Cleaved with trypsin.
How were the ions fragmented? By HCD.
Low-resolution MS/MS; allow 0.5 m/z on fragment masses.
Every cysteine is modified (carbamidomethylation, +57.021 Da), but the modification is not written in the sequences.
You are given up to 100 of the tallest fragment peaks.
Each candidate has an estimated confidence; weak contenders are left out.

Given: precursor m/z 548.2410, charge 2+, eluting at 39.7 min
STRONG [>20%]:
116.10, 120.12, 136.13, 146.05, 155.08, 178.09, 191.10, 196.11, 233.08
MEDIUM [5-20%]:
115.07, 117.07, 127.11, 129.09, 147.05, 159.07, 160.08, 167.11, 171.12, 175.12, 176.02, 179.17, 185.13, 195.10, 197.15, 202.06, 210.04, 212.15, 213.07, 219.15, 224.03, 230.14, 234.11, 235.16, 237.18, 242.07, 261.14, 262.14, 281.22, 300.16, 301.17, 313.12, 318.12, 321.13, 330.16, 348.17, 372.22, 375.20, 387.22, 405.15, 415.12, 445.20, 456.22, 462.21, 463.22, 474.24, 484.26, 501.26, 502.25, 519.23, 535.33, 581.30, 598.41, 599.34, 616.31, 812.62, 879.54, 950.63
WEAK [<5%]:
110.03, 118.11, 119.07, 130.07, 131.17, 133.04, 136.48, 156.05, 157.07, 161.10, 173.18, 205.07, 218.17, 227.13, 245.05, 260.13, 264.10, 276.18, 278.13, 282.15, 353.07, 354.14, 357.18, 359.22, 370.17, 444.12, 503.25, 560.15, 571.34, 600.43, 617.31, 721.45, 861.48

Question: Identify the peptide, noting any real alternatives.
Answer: GPYSNPYSNP, probability 0.99

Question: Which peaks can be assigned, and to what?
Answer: 116.10: y1; 127.11: a2; 136.13: Y immonium; 155.08: b2; 212.15: y2-18; 230.14: y2; 318.12: b3; 387.22: b4-18; 405.15: b4; 501.26: b5-18; 519.23: b5; 616.31: b6; 617.31: b6 13C

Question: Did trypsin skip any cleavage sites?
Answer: No site was missed.

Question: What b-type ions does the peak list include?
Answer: b2, b3, b4, b5 and b6.

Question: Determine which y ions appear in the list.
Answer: y1 and y2.